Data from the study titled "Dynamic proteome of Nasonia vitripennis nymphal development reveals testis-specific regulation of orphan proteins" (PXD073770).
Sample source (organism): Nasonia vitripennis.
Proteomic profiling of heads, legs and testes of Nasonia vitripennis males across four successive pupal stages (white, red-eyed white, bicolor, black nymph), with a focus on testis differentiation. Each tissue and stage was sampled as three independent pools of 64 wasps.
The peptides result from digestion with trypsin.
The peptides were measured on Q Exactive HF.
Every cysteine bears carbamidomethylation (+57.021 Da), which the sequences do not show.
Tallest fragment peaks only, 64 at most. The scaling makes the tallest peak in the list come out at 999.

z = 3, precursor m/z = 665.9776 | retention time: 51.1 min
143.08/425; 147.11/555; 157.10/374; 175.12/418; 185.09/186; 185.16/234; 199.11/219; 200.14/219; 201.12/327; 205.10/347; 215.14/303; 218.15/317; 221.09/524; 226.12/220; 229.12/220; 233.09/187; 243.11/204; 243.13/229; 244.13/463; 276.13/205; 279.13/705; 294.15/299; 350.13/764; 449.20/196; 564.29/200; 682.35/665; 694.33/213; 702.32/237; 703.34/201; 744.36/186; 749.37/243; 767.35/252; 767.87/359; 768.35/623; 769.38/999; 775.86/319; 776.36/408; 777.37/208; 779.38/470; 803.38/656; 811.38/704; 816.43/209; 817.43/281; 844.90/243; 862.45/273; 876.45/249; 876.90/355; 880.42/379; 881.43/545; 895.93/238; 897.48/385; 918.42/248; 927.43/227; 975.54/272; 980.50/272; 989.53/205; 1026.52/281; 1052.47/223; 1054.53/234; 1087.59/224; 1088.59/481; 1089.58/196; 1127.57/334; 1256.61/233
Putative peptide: AATMAFM(+15.99)ETEKSPYGFAK (likely, 70%); or AATM(+15.99)AFMETEKSPYGFAK (long shot, 25%)
Positional isomers that this scan does not fully resolve.
Precursor neutral mass: 1994.911 Da
Fragment matches, assuming the first:
143.08/425 = b2; 147.11/555 = y1; 157.10/374 = ?; 175.12/418 = ?; 185.09/186 = ?; 185.16/234 = ?; 199.11/219 = ?; 200.14/219 = y2-H2O; 201.12/327 = y2-NH3; 205.10/347 = ?; 215.14/303 = ?; 218.15/317 = y2; 221.09/524 = ?; 226.12/220 = b3-H2O; 229.12/220 = ?; 233.09/187 = ?; 243.11/204 = ?; 243.13/229 = ?; 244.13/463 = b3; 276.13/205 = GFA internal; 279.13/705 = ?; 294.15/299 = ?; 350.13/764 = ?; 449.20/196 = ?; 564.29/200 = y10++; 682.35/665 = y6; 694.33/213 = ?; 702.32/237 = y12++; 703.34/201 = ?; 744.36/186 = ?; 749.37/243 = ?; 767.35/252 = y13-NH3++; 767.87/359 = ?; 768.35/623 = ?; 769.38/999 = y7; 775.86/319 = y13++; 776.36/408 = y13++ 13C; 777.37/208 = ?; 779.38/470 = y14-CH4SO++; 803.38/656 = ?; 811.38/704 = y14++; 816.43/209 = ?; 817.43/281 = ?; 844.90/243 = y15-CH4SO++; 862.45/273 = ?; 876.45/249 = ?; 876.90/355 = y15++; 880.42/379 = ?; 881.43/545 = ?; 895.93/238 = ?; 897.48/385 = y8; 918.42/248 = y16-H2O++; 927.43/227 = ?; 975.54/272 = ?; 980.50/272 = ?; 989.53/205 = ?; 1026.52/281 = y9; 1052.47/223 = ?; 1054.53/234 = ?; 1087.59/224 = ?; 1088.59/481 = ?; 1089.58/196 = ?; 1127.57/334 = y10; 1256.61/233 = y11